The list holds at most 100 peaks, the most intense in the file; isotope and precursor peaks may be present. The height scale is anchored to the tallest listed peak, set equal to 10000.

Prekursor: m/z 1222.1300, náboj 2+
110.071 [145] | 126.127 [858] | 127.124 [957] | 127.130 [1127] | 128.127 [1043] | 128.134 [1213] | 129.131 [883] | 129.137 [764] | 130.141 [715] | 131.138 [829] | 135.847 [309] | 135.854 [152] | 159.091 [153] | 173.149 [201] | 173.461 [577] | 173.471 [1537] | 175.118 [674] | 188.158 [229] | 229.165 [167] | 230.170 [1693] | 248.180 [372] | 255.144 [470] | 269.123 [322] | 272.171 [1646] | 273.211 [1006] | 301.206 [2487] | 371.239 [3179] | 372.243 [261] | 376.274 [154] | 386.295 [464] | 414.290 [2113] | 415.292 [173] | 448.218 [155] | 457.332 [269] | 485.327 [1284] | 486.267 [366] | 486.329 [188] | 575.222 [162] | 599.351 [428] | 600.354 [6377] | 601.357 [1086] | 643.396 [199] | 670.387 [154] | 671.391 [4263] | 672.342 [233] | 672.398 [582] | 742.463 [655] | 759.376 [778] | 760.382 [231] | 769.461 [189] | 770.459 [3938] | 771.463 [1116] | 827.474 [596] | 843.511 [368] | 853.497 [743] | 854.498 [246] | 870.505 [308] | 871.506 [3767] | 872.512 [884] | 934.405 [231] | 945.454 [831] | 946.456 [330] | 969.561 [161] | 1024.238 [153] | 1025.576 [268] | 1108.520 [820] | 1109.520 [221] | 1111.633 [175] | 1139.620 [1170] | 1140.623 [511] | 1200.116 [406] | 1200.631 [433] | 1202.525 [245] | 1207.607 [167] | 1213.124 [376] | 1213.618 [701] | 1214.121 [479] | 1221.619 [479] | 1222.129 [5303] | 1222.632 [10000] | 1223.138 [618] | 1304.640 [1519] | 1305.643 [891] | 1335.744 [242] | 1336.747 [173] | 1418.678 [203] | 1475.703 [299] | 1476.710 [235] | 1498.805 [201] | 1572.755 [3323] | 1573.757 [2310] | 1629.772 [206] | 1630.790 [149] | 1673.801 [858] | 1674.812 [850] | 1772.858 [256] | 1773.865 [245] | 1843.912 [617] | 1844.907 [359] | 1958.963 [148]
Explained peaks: y1 +R 175.118; y2 +P 272.171; y3 +V 371.239; y4 +D 486.267; y5 +W 672.342; y6 +S 759.376; y7 +W 945.454; y8 +Y 1108.520; y10 +PV 1304.640; y11 +N 1418.678; y12 +G 1475.703; y13 +P 1572.755; y14 +T 1673.801; y15 +V 1772.858; y16 +A 1843.912; b1 +(+229.16)-A 301.206; b2 +L 414.290; b3 +A 485.327; b4 +D 600.354; b5 +A 671.391; b6 +V 770.459; b7 +T 871.506; b9 +PG 1025.576; b10 +N 1139.620; b12 +PV 1335.744; b13 +Y 1498.805; y2-NH3 255.144; b7-H2O 853.497; a1 273.211; a2 386.295; a3 457.332; a5 643.396; a6 742.463; a7 843.511; a10 1111.633; precursor-H2O 2+ 1213.124; precursor-NH3 2+ 1213.618; precursor 2+ 1222.129; internal PGN 269.123; internal WSWD 575.222; W immonium 159.091; cleaved tag 230.170; reporter 126.127; reporter 127.124; reporter 127.130; reporter 128.127; reporter 128.134; reporter 129.131; reporter 129.137; reporter 130.141; reporter 131.138; y3 isotope 372.243; b2 isotope 415.292; b3 isotope 486.329; b4 isotope 601.357; b5 isotope 672.398; y6 isotope 760.382; b6 isotope 771.463; b7-H2O isotope 854.498; b7 isotope 872.512; y7 isotope 946.456; y8 isotope 1109.520; b10 isotope 1140.623; precursor-NH3 2+ isotope 1214.121; precursor 2+ isotope 1222.632; precursor 2+ 2nd isotope 1223.138; y10 isotope 1305.643; b12 isotope 1336.747; y12 isotope 1476.710; y13 isotope 1573.757; y14 isotope 1674.812; y15 isotope 1773.865; y16 isotope 1844.907
Top candidate: (+229.16)-ALADAVTPGNPVYWSWDVPR
Confidence in the match: high, 99%
Modified residues: a TMT 6/10/11-plex tag on the N-terminus; Formula: C111[13C]4H168N27[15N]O31; Share of listed intensity explained: 91%; Bonds covered: 18 of 19; Order not fixed by the main ion series: P11-V12

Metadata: Sample from Thermochaetoides thermophila. Conditions of this sample: strain: CGMCC 3.17990; material: mycelium; medium: CCM medium; time: 3 days growth; temperature: 30, 50 and 55 °C mixed in one TMT set; fraction: 14. Cleaved with trypsin. Spectra were acquired by HCD fragmentation; the instrument was Q Exactive Plus.